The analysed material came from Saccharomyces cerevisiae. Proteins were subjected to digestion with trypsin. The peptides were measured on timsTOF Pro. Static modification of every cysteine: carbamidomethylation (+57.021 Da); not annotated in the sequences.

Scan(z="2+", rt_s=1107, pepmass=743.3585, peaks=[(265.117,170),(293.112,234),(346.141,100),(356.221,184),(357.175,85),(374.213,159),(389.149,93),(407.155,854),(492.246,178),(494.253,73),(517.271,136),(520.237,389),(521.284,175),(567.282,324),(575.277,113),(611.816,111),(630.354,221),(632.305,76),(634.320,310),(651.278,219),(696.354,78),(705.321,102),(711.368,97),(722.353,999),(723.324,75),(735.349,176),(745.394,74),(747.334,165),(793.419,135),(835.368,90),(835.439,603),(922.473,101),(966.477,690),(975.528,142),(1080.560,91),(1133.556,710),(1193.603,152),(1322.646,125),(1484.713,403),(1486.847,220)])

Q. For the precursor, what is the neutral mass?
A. 1484.702 Da, from (m/z − 1.00728) × 2.

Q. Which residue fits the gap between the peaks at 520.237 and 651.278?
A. Delta = 131.041; match: methionine (M) (residue mass 131.040).

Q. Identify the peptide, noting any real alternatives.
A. YENIMLSNFAQR (prob. 0.99)

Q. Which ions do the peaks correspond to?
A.
265.12  a2
293.11  b2
357.18  ENI internal
374.21  y3
407.16  b3
492.25  a4
520.24  b4
521.28  y4
651.28  b5
705.32  y6-NH3
722.35  y6
747.33  b6-NH3
835.44  y7
966.48  y8
1193.60  y10
1322.65  y11

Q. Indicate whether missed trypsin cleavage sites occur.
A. No.

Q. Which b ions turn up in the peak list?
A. b2, b3, b4 and b5.